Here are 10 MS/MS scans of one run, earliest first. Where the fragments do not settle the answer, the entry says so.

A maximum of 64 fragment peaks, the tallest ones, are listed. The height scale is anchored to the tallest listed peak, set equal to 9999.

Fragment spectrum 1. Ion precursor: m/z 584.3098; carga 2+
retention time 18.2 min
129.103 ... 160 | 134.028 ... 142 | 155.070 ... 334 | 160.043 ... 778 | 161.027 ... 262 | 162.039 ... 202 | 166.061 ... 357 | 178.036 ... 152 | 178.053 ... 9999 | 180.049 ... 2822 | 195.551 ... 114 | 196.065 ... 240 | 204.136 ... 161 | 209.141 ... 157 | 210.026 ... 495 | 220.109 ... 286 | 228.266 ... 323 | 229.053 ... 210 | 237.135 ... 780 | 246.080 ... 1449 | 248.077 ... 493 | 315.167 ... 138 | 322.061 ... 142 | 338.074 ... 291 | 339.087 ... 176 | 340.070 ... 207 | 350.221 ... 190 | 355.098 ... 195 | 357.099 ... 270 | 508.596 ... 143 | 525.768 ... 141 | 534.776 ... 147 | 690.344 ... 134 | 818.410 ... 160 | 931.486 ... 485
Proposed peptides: {"VHLQTQQEGK": 0.90}
Explained intensity: 12%
Cleavages seen: 5 of 9
Precursor neutral mass: 1166.605 Da
Residues whose order the peaks leave open: T5-E8, G9-K10
Annotation: y1-H2O = 129.10 | y2 = 204.14 | a2 = 209.14 | b2 = 237.14 | y3-H2O = 315.17 | b3 = 350.22 | y9-H2O++ = 525.77 | y9++ = 534.78 | y6 = 690.34 | y7 = 818.41 | y8 = 931.49

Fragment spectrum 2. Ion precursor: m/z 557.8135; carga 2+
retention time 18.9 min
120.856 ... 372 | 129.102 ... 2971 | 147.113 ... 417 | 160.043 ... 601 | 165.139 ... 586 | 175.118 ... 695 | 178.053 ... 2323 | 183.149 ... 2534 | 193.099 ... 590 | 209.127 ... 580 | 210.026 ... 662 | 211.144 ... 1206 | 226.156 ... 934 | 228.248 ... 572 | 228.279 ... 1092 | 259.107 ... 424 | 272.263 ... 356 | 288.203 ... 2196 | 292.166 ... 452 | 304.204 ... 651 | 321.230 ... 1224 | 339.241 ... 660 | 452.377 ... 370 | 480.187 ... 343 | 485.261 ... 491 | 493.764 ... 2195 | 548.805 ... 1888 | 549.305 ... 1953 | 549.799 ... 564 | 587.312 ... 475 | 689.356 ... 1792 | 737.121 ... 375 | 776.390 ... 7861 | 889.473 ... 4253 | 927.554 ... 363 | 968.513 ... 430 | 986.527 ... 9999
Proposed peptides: {"KPLSGNTELR": 0.99}
Explained intensity: 74%
Cleavages seen: 6 of 9
Precursor neutral mass: 1113.612 Da
Residues whose order the peaks leave open: G5-E8
Annotation: y1 = 175.12 | internal-PL-CO = 183.15 | b2-NH3 = 209.13 | internal-PL = 211.14 | b2 = 226.16 | y2 = 288.20 | b3-H2O = 321.23 | b3 = 339.24 | y9-NH3++ = 485.26 | y9++ = 493.76 | precursor-H2O++ = 548.81 | precursor-NH3++ = 549.31 | y6 = 689.36 | y7 = 776.39 | y8 = 889.47 | y9-H2O = 968.51 | y9 = 986.53

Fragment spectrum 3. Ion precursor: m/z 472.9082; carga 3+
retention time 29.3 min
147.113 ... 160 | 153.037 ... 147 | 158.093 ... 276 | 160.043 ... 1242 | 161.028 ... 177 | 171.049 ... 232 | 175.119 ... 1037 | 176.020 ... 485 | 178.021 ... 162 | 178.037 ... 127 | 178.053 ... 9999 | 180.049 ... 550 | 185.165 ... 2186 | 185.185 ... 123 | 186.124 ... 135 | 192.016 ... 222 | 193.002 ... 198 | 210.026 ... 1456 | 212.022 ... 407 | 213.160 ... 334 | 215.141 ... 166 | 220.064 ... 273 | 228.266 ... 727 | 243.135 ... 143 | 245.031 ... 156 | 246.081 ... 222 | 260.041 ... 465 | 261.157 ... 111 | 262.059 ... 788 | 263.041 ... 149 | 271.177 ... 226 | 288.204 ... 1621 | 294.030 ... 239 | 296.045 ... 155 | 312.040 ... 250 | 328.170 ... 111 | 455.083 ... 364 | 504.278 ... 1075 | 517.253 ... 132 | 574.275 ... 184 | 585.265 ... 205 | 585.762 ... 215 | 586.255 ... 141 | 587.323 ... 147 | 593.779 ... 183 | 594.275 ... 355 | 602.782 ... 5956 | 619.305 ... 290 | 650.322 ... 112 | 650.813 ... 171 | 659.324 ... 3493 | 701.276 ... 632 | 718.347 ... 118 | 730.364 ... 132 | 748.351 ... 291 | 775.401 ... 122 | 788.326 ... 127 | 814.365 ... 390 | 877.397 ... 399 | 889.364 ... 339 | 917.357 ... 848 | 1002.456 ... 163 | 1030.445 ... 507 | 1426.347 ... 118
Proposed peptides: {"VLGNREEDSEIR": 0.99}
Explained intensity: 44%
Cleavages seen: 10 of 11
Precursor neutral mass: 1415.703 Da
Residues whose order the peaks leave open: S9-E10
Annotation: y1-NH3 = 158.09 | y1 = 175.12 | a2 = 185.17 | b2 = 213.16 | internal-EI-CO = 215.14 | internal-EI = 243.14 | y2-NH3 = 271.18 | y2 = 288.20 | y4 = 504.28 | y8++ = 517.25 | y9++ = 574.28 | y10-H2O++ = 593.78 | y10-NH3++ = 594.28 | y10++ = 602.78 | y5 = 619.31 | y11-H2O++ = 650.32 | y11-NH3++ = 650.81 | y11++ = 659.32 | y6 = 748.35 | y7 = 877.40

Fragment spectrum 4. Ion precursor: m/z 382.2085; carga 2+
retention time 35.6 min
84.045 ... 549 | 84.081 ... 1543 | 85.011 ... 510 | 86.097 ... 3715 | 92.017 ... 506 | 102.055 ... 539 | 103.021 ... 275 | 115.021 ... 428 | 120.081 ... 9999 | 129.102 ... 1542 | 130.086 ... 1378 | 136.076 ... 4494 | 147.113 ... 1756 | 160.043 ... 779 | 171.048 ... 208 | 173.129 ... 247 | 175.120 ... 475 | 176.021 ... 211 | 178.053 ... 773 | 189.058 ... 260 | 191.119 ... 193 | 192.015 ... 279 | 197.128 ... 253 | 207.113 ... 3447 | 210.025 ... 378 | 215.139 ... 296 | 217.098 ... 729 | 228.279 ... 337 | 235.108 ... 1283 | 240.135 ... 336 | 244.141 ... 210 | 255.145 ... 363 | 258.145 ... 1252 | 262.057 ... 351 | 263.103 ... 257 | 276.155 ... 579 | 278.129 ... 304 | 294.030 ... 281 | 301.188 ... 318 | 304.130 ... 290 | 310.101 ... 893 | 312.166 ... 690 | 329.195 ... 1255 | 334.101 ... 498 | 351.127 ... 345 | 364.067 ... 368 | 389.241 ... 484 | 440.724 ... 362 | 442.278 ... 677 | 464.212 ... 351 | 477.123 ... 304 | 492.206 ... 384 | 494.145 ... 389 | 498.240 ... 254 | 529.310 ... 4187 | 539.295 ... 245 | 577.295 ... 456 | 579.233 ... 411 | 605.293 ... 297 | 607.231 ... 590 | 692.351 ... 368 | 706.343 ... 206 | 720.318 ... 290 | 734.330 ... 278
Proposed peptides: {"AYSIGPR": 0.90}
Explained intensity: 41%
Cleavages seen: 4 of 6
Precursor neutral mass: 762.402 Da
Residues whose order the peaks leave open: A1-Y2, G5-P6
Annotation: imm(L/I) = 86.10 | imm(Y) = 136.08 | y1 = 175.12 | a2 = 207.11 | b2-H2O = 217.10 | b2 = 235.11 | internal-SIG-H2O = 240.14 | y2-NH3 = 255.15 | internal-SIG = 258.15 | b3-H2O = 304.13 | y3-NH3 = 312.17 | y3 = 329.20 | y4 = 442.28 | y5 = 529.31

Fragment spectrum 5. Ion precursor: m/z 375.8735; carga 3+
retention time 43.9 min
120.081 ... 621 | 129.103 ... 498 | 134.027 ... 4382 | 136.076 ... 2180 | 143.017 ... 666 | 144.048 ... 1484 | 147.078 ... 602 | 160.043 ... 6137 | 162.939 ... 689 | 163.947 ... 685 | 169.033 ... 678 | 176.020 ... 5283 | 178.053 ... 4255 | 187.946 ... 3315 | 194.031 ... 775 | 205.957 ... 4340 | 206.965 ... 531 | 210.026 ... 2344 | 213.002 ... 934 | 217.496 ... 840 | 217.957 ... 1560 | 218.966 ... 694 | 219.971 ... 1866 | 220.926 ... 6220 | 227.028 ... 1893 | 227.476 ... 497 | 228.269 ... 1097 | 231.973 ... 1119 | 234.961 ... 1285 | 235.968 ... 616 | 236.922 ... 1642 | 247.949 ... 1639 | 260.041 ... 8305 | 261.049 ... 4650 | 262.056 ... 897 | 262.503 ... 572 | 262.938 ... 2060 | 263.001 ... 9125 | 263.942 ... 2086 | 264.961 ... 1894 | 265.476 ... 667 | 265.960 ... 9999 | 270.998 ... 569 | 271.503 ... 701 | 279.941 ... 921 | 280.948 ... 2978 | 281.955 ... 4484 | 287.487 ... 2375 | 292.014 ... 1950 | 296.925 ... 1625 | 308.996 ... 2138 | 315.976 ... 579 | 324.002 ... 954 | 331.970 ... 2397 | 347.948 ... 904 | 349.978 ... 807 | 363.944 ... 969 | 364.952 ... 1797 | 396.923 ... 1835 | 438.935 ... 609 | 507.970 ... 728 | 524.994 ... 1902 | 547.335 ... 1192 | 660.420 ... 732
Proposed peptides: {"SSGAYIFRPK": 0.60, "something else": 0.40}
Precursor neutral mass: 1124.599 Da
Annotation: imm(F) = 120.08 | y1-H2O = 129.10 | imm(Y) = 136.08 | a2 = 147.08 | y4 = 547.34 | y5 = 660.42

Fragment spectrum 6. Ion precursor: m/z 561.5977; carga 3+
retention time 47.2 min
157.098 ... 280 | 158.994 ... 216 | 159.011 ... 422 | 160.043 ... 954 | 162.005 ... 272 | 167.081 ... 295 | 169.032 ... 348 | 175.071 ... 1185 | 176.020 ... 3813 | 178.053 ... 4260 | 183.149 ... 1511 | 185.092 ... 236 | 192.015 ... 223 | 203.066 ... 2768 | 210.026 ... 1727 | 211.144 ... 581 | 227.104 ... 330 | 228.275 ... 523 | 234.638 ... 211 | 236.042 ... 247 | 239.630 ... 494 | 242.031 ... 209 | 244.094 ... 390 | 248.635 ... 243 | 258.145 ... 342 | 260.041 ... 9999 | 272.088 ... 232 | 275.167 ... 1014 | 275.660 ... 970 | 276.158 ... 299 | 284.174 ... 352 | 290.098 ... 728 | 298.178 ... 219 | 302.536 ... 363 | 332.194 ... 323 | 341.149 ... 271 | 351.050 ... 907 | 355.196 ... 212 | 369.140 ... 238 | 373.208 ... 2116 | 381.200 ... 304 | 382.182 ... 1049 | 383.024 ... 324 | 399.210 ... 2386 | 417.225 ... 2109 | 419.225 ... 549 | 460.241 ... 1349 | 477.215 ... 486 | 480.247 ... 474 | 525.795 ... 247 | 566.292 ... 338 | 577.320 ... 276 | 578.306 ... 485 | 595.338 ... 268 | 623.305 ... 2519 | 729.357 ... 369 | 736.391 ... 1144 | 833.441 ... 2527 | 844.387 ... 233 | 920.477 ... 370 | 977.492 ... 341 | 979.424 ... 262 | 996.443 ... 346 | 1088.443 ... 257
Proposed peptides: {"(-17.03)-QRNPVC(+57.02)TDYFSGQK": 0.90}
Explained intensity: 8%
Cleavages seen: 8 of 13
Precursor neutral mass: 1681.771 Da
Residues whose order the peaks leave open: Q1-N3, P4-V5, C6-T7, Q13-K14
Annotation: y2-NH3 = 258.15 | y2 = 275.17 | y3 = 332.19 | b3 = 382.18 | y4 = 419.23 | y5 = 566.29 | b5 = 578.31 | y6 = 729.36 | y7 = 844.39 | y9-NH3 = 1088.44

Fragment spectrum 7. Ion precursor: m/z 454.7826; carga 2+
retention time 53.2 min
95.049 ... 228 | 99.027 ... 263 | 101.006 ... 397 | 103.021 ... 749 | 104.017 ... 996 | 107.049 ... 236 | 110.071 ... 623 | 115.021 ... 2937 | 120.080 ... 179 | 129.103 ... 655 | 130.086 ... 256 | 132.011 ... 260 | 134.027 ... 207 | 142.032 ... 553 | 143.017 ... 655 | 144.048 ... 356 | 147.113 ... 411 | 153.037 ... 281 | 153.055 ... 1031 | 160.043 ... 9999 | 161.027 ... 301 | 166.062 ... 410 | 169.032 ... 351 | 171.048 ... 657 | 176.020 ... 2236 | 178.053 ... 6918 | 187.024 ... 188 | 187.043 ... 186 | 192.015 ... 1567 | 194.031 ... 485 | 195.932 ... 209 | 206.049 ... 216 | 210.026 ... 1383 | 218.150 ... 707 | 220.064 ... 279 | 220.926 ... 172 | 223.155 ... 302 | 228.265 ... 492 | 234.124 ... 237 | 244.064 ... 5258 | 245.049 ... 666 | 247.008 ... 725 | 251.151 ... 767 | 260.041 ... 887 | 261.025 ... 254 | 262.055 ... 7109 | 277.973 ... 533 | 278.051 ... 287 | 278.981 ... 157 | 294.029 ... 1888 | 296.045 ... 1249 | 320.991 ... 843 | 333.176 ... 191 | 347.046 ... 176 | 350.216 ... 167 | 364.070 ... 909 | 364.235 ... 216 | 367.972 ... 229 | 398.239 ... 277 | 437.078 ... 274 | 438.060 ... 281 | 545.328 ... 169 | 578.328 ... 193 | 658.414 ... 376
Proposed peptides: {"IHLVLDAK": 0.90}
Explained intensity: 8%
Cleavages seen: 6 of 7
Precursor neutral mass: 907.551 Da
Residues whose order the peaks leave open: V4-L5
Annotation: imm(H) = 110.07 | y1-H2O = 129.10 | y1-NH3 = 130.09 | y1 = 147.11 | y2 = 218.15 | a2 = 223.16 | b2 = 251.15 | y3 = 333.18 | b3 = 364.24 | y7++ = 398.24 | y5 = 545.33 | y6 = 658.41

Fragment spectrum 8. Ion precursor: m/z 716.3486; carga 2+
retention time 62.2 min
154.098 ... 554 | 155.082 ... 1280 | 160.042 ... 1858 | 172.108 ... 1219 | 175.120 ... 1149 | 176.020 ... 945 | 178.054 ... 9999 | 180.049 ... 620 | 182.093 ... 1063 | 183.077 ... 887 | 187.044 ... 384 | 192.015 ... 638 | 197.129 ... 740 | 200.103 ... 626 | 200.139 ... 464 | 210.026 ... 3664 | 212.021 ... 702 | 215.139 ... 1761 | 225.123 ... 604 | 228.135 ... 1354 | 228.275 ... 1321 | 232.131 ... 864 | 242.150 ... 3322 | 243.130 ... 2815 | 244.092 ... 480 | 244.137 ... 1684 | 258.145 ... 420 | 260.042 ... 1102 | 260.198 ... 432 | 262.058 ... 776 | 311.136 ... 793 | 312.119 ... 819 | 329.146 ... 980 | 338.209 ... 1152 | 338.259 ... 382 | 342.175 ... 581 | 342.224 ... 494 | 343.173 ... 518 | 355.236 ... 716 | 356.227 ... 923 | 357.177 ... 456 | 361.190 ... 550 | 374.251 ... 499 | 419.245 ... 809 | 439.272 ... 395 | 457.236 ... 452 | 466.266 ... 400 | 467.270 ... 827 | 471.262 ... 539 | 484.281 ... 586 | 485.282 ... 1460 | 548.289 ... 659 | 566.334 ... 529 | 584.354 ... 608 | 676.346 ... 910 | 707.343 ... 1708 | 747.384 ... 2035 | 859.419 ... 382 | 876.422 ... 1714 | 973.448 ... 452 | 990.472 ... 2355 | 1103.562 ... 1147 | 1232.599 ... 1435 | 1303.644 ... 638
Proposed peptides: {"QAELNEAQEMIR": 0.99}
Explained intensity: 30%
Cleavages seen: 10 of 11
Precursor neutral mass: 1430.683 Da
Residues whose order the peaks leave open: M10-I11
Annotation: a2 = 172.11 | y1 = 175.12 | b2-H2O = 182.09 | b2-NH3 = 183.08 | b2 = 200.10 | b3-H2O = 311.14 | b3-NH3 = 312.12 | b3 = 329.15 | internal-ELN = 357.18 | y3 = 419.25 | y4 = 548.29 | y5 = 676.35 | precursor-H2O++ = 707.34 | y6 = 747.38 | y7 = 876.42 | y8-NH3 = 973.45 | y8 = 990.47 | y9 = 1103.56 | y10 = 1232.60 | y11 = 1303.64

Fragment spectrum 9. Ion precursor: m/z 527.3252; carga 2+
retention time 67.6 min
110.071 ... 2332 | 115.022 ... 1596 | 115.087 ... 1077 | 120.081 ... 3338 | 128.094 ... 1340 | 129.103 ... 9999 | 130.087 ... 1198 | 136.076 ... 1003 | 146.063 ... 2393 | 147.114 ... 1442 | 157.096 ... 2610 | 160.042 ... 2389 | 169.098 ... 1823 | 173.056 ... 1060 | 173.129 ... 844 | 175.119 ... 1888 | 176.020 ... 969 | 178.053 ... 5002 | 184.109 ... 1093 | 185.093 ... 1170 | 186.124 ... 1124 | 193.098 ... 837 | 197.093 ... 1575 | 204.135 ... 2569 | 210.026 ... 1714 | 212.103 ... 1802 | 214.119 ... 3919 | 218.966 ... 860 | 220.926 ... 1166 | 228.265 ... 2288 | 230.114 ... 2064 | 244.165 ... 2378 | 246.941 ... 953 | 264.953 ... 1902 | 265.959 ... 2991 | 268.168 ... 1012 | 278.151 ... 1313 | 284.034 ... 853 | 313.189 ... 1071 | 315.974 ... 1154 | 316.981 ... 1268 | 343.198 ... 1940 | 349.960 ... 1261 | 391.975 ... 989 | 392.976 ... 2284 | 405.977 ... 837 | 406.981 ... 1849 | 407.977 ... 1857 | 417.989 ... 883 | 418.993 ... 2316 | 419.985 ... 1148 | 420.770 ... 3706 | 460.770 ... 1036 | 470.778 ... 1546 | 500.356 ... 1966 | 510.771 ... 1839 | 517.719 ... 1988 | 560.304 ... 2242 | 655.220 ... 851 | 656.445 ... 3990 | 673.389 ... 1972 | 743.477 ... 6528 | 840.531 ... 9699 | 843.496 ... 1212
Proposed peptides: {"VNPSGVVILR": 0.99}
Explained intensity: 27%
Cleavages seen: 5 of 9
Precursor neutral mass: 1052.636 Da
Residues whose order the peaks leave open: V1-N2, G5-V6, V7-L9
Annotation: y1 = 175.12 | a2 = 186.12 | b2-NH3 = 197.09 | b2 = 214.12 | internal-SGVV = 343.20 | y8++ = 420.77 | y4 = 500.36 | y6 = 656.45 | y7 = 743.48 | y8 = 840.53

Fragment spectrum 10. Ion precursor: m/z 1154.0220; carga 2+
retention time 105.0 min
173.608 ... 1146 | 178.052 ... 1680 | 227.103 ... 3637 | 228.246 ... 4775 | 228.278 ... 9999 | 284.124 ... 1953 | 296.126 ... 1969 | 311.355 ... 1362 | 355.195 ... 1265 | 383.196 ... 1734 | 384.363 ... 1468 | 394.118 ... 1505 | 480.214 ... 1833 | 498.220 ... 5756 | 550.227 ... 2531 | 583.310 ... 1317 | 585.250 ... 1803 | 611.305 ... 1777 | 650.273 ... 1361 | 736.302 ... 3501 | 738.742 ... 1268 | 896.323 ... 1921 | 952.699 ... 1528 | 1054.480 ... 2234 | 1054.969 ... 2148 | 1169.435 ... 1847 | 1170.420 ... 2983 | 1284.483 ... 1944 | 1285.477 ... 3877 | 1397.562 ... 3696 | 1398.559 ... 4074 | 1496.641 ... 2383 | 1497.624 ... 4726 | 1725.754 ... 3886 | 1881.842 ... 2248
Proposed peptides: {"ISPEGVDIVLDC(+57.02)LC(+57.02)GEEC(+57.02)NK": 0.90}
Explained intensity: 37%
Cleavages seen: 8 of 19
Precursor neutral mass: 2306.029 Da
Residues whose order the peaks leave open: I1-V6, D7-I8, C12-L13, G15-E16, E17-K20
Annotation: internal-PEG = 284.12 | internal-PEGV = 383.20 | internal-PEGVD = 498.22 | y4 = 550.23 | b6 = 583.31 | internal-PEGVDI = 611.31 | y6 = 736.30 | y7 = 896.32 | y9 = 1169.44 | y10 = 1284.48 | y11 = 1397.56 | y11 M+1 = 1398.56 | y12 = 1496.64

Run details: Source organism: Temnothorax nylanderi. The study asks how the cestode Anomotaenia brevis changes its ant intermediate host Temnothorax nylanderi, which lives longer and changes behaviour and colour when infected. Haemolymph proteomes of infected ants and uninfected ants were compared to find parasite-secreted proteins and shifts in host proteins. Digestion of the proteins employed trypsin. Instrument: Q Exactive HF (fragmentation by HCD).